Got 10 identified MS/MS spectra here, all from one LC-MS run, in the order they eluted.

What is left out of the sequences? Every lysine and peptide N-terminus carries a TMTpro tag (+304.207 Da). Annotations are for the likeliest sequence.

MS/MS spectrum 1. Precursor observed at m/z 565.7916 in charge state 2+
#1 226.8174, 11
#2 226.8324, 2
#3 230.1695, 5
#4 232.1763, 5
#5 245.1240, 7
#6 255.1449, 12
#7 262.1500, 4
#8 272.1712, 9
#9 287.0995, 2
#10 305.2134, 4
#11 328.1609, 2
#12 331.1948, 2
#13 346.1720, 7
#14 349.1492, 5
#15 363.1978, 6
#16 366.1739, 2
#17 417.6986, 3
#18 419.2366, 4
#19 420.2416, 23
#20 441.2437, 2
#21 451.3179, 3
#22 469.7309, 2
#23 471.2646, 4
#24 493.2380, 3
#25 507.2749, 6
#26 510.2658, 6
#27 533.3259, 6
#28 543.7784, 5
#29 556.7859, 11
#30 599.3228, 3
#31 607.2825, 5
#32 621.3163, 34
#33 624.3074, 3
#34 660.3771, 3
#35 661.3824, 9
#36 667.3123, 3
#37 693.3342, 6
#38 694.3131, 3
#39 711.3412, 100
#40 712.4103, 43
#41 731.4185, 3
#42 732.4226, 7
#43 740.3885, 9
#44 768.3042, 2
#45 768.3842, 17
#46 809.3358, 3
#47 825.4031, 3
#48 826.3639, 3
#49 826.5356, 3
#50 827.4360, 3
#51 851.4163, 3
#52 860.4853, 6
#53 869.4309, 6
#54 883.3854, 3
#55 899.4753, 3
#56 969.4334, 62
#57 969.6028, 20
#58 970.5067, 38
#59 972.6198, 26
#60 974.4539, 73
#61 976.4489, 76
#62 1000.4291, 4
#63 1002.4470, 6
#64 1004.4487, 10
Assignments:
711.34 y6
621.32 b3
420.24 b1
768.38 b4
556.79 parent-H2O^2
740.39 a4
245.12 y2-NH3
346.17 y3-NH3
693.33 y6-H2O
869.43 b5
510.27 y4
507.27 b2
363.20 y3
607.28 y5-NH3
349.15 int. SNF
262.15 y2
305.21 whole tag
851.42 b5-H2O
624.31 y5
493.24 y4-NH3
694.31 y6-NH3
Rank 1: DSNFTSR (confidence 99%)
Modified residues: only the fixed ones; Error: -0.2 ppm; Taxon: Bdellovibrio bacteriovorus
Probable co-eluting peptide: DIQAQPR [z=2] - y2 272.17, y4 471.26, b2 533.33, y5 599.32, b3 661.38, y6 712.41, b4 732.42

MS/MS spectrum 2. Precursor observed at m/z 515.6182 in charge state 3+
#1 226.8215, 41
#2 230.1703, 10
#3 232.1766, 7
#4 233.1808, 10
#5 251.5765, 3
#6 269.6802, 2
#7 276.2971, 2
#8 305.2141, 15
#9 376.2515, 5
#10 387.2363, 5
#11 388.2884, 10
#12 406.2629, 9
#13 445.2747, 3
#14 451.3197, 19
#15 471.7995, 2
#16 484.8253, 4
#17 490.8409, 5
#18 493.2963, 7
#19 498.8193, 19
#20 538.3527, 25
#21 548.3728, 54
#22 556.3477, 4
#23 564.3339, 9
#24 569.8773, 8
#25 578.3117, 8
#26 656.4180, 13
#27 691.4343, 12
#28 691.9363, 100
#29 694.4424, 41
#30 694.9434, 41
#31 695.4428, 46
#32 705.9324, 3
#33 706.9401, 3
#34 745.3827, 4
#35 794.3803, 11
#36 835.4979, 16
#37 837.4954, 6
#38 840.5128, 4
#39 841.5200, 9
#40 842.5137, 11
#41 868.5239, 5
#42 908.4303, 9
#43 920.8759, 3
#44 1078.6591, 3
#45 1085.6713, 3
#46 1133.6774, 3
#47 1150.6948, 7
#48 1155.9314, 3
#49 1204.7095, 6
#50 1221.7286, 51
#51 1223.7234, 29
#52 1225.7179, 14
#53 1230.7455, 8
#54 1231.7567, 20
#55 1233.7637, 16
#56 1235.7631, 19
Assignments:
538.35 y2
451.32 y1
305.21 whole tag
794.38 b5
908.43 b6
578.31 b3
376.25 b1
445.27 b2-H2O
269.68 y2^2
Rank 1: ASDSENVSK (confidence 90%)
Modified residues: only the fixed ones; Error: -0.7 ppm; Taxon: Bdellovibrio bacteriovorus

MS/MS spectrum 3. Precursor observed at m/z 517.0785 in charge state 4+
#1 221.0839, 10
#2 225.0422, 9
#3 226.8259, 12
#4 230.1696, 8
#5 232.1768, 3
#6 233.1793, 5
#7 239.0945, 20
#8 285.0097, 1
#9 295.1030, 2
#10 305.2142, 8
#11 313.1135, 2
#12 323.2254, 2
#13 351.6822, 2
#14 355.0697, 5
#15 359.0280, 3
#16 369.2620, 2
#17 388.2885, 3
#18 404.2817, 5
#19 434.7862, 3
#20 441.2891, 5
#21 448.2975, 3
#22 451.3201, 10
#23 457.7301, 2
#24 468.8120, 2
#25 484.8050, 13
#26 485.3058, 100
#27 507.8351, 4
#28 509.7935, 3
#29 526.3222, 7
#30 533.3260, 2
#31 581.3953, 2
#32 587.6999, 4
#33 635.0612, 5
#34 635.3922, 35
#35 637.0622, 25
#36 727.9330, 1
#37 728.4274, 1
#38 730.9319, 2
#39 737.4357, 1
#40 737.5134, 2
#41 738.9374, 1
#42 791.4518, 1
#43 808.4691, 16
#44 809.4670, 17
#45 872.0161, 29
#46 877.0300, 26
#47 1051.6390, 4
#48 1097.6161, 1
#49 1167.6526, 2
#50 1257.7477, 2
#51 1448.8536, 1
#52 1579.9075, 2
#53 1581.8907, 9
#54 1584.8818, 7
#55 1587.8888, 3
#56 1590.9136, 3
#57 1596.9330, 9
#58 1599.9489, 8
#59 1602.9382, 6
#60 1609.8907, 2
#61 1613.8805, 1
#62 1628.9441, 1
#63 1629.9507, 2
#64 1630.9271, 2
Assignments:
451.32 y1
305.21 whole tag
526.32 b5^2
507.84 y3^2
1051.64 b5
468.81 b4^2
369.26 b1^2
1257.75 y6
737.51 b1
Rank 1: KAGADMKK (confidence 90%)
Modified residues: only the fixed ones; Error: -1.1 ppm; Taxon: Bdellovibrio bacteriovorus

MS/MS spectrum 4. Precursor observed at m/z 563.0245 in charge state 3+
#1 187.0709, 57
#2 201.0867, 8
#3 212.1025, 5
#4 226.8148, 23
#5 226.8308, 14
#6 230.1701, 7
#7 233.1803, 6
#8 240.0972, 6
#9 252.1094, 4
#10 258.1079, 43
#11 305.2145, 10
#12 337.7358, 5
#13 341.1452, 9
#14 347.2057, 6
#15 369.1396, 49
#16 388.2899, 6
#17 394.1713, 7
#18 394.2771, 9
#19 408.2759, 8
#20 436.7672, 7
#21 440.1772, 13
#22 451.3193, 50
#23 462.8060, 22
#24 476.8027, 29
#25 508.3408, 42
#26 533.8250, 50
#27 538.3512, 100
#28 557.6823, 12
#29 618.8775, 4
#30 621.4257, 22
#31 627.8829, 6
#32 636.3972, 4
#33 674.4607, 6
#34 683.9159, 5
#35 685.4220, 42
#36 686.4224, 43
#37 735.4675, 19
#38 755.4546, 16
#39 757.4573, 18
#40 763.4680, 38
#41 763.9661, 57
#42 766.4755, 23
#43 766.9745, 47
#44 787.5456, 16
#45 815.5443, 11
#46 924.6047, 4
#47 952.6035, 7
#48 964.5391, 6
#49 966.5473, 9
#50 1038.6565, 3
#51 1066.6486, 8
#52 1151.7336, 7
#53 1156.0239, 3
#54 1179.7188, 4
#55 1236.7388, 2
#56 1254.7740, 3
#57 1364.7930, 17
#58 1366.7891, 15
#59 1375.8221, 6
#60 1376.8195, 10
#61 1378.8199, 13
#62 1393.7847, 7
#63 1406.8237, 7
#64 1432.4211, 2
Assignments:
533.83 b7^2
451.32 y1
685.42 b4-NH3
508.34 y2
476.80 b6^2
621.43 y3
735.47 y4
787.55 a5
815.54 b5
305.21 whole tag
1066.65 b7
408.28 b5^2
436.77 y5^2
1151.73 a8
952.60 b6
1179.72 b8
618.88 b9^2
924.60 a6
1236.74 b9
Rank 1: RAGLLHNIGK (confidence 98%)
Modified residues: only the fixed ones; Error: -2.0 ppm; Taxon: Bdellovibrio bacteriovorus

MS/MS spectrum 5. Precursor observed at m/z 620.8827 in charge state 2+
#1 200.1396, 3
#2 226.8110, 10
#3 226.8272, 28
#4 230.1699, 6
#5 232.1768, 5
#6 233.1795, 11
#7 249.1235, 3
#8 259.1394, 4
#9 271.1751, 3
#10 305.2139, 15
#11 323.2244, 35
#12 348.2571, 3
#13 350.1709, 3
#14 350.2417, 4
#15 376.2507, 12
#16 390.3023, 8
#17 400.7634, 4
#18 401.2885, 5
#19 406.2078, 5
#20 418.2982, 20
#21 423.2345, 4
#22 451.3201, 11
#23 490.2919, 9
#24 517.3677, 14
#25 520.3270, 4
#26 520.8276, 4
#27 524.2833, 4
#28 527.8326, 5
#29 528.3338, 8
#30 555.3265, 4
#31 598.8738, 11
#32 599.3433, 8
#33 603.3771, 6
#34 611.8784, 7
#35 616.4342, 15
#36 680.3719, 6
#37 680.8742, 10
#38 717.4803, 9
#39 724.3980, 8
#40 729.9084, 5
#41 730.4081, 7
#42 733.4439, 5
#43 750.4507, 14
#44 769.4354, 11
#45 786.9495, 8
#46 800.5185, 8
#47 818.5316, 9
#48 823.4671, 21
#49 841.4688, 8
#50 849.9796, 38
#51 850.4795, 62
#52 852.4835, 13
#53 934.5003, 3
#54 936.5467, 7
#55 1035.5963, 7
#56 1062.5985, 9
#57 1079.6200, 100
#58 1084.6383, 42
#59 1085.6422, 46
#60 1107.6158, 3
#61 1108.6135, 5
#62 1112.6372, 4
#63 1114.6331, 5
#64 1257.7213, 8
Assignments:
823.47 y7
418.30 b1
305.21 whole tag
616.43 b3
517.37 b2
818.53 b5
717.48 b4
800.52 b5-H2O
390.30 a1
724.40 y6
611.88 parent-H2O^2
406.21 y3-NH3
423.23 y3
524.28 y4
259.14 y2-NH3
Rank 1: IVVTTFTR (confidence 99%)
Modified residues: only the fixed ones; Error: -0.3 ppm; Taxon: Bdellovibrio bacteriovorus

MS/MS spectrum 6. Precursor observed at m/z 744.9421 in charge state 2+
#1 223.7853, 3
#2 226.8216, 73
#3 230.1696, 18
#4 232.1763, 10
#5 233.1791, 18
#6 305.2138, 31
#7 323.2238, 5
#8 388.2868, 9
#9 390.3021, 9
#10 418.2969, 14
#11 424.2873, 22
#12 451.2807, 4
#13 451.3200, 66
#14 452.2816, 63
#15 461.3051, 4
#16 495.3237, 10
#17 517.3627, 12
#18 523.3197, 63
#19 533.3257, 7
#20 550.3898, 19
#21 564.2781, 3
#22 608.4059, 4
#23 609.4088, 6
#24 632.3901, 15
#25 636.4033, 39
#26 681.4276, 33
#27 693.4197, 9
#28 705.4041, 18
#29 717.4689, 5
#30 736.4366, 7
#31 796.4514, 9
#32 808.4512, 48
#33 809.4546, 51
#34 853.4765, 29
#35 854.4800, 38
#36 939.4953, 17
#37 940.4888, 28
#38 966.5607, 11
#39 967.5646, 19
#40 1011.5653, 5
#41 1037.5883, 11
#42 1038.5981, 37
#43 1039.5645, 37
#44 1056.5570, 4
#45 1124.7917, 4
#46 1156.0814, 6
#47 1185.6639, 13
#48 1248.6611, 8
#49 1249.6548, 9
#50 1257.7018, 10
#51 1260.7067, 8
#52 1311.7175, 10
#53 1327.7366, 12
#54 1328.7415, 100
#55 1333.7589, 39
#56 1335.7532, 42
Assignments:
451.32 y1
452.28 b1
523.32 b2
808.45 b5
636.40 b3
681.43 y3
305.21 whole tag
853.48 y5
424.29 a1
550.39 y2
939.50 b6
966.56 y6
1037.59 y7
495.32 a2
796.45 y4
693.42 b4
608.41 a3
Rank 1: FAIGDMVK (confidence 99%)
Modified residues: only the fixed ones; Error: +2.0 ppm; Taxon: Bdellovibrio bacteriovorus

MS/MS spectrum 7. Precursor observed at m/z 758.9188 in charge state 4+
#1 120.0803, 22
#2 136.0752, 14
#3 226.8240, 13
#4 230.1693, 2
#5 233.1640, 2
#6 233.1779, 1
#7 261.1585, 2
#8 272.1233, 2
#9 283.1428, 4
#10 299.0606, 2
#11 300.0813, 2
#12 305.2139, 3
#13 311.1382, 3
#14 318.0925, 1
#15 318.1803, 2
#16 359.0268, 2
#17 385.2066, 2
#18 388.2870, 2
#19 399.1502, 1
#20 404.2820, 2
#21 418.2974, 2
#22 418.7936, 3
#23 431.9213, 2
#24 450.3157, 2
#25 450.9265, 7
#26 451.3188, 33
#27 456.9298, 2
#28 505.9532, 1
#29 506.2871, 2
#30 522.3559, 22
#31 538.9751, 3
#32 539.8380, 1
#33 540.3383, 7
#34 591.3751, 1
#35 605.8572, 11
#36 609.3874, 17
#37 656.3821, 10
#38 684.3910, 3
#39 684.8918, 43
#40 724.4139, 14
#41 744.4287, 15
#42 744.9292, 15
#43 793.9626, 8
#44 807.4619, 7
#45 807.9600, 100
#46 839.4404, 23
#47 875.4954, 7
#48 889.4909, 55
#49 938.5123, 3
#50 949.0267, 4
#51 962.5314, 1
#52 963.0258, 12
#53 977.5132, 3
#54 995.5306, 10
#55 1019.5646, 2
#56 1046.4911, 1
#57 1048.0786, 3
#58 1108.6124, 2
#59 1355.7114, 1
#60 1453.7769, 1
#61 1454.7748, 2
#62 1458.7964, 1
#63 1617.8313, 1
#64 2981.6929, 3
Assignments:
807.96 b9^2
889.49 b10^2
684.89 b7^2
451.32 y1
839.44 y5
522.36 y2
120.08 immonium F
609.39 y3
724.41 y4
136.08 immonium Y
963.03 b11^2
605.86 b5^2
656.38 b6^2
995.53 y7
540.34 b4^2
283.14 int. YF-CO
938.51 y6
305.21 whole tag
1048.08 b13^2
418.79 b2^2
311.14 int. YF
404.28 b1
233.16 int. FL-CO
318.18 int. FLG
385.21 int. LGVD
1019.56 b12^2
261.16 int. FL
1108.61 y8
300.08 int. DDS-H2O
272.12 int. GVD
318.09 int. DDS
591.38 y3-H2O
Rank 1: VKNEMTGFVYFLGVDDSAK (confidence 99%)
Modified residues: only the fixed ones; Error: -1.6 ppm; Taxon: Bdellovibrio bacteriovorus

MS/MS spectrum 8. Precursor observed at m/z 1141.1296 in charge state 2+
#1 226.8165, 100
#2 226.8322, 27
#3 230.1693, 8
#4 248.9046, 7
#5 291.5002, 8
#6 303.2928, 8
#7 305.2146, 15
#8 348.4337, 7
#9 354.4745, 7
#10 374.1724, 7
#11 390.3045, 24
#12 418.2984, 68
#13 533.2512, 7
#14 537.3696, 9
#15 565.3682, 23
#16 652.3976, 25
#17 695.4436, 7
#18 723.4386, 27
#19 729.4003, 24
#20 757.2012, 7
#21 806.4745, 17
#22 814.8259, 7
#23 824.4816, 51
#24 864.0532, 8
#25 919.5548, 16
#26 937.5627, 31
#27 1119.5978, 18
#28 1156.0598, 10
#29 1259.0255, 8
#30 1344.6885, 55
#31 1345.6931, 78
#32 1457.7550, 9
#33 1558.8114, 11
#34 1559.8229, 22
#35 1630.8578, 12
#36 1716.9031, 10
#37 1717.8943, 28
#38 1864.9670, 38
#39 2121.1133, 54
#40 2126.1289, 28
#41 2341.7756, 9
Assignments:
1345.69 y11+i
418.30 b1
1344.69 y11
824.48 b5
937.56 b6
723.44 b4
652.40 b3
390.30 a1
729.40 y6
565.37 b2
806.47 b5-H2O
919.55 b6-H2O
305.21 whole tag
1558.81 y13
1716.90 y15
1457.76 y12
537.37 a2
374.17 int. PEF
695.44 a4
Rank 1: LFSATLPEFLEGQQQLR (confidence 90%)
Modified residues: only the fixed ones; Error: +0.3 ppm; Taxon: Bdellovibrio bacteriovorus

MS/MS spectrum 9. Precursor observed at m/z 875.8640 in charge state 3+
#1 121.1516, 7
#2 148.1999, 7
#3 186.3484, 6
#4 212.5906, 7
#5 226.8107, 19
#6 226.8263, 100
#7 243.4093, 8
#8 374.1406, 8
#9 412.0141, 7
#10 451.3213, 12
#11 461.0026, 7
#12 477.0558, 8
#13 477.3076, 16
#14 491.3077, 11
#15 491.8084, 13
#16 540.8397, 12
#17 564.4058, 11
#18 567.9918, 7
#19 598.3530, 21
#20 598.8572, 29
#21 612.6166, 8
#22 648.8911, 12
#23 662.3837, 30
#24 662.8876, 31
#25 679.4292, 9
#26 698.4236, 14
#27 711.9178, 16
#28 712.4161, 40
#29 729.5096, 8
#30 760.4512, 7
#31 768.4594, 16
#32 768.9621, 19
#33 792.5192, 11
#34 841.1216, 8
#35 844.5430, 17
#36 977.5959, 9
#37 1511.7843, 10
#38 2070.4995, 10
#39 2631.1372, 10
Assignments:
662.89 b9^2+i
662.38 b9^2
598.86 b8^2+i
598.35 b8^2
768.96 b11^2+i
844.54 b5
768.46 b11^2
711.92 b10^2
491.81 b6^2+i
451.32 y1
540.84 b7^2
491.31 b6^2
792.52 y4
564.41 y2
977.60 y6
679.43 y3
729.51 b4
Rank 1: VILVDHVDQVLINALDIK (confidence 99%)
Modified residues: only the fixed ones; Error: -2.3 ppm; Taxon: Bdellovibrio bacteriovorus

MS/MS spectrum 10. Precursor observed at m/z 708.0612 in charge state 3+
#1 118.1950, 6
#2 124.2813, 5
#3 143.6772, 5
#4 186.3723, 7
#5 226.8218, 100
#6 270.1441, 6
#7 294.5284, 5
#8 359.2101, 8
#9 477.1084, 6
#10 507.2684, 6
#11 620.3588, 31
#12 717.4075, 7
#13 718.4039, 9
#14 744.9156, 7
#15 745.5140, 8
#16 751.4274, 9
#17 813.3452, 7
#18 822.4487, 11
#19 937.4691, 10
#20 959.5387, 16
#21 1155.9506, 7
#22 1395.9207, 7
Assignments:
620.36 b3
959.54 b6
822.45 y7
937.47 y8
717.41 b4
507.27 y4
Rank 1: SLDPLEILDITTANFR (confidence 90%)
Modified residues: only the fixed ones; Error: -1.2 ppm; Taxon: Bdellovibrio bacteriovorus

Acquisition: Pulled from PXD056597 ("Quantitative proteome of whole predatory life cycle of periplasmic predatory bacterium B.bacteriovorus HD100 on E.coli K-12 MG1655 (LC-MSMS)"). Organism: Bdellovibrio bacteriovorus HD100. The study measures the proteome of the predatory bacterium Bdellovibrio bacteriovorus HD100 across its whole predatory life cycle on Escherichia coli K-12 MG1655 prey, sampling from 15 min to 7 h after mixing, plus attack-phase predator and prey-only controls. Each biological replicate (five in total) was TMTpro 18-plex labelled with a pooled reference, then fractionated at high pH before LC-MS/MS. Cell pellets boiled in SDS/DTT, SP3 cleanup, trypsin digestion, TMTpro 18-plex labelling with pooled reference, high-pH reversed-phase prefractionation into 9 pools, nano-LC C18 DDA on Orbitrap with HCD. Sample details: strain: HD100 and K-12 MG1655; material: cell pellet; genotype: wild type; medium: Ca/HEPES buffer. Digested with trypsin. Instrument: Orbitrap Fusion Lumos.